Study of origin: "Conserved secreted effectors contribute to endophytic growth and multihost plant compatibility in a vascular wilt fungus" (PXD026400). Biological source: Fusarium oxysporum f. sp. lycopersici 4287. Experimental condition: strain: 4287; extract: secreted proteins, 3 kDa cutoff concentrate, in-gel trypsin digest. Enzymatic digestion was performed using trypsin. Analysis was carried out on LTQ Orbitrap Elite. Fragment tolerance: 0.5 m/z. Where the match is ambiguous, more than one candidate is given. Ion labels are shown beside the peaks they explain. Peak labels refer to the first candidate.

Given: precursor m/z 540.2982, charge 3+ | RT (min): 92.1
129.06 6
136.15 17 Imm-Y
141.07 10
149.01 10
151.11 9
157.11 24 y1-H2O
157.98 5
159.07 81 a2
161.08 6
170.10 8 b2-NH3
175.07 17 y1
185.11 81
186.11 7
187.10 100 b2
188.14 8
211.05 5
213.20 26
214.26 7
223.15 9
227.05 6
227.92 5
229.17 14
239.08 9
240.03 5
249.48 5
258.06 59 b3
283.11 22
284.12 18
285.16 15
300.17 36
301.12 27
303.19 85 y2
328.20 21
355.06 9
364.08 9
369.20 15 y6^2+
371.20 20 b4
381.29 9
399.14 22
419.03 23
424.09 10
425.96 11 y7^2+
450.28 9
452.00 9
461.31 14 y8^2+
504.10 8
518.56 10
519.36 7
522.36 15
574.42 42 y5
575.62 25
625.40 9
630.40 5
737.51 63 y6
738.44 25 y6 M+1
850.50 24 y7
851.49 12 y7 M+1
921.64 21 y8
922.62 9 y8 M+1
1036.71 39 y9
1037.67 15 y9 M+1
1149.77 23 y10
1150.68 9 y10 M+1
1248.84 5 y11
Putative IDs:
1. DAALVLDAIYGVDKR	almost certain, 99%
Precursor error: +0.1 ppm
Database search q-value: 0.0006
Source protein: Amidase domain-containing protein (FOXG_11632, A0A0J9WR52)
Position in protein: 283-297
Taxon: Fusarium oxysporum
Order not fixed by the main ion series: D1-A2, G11-D13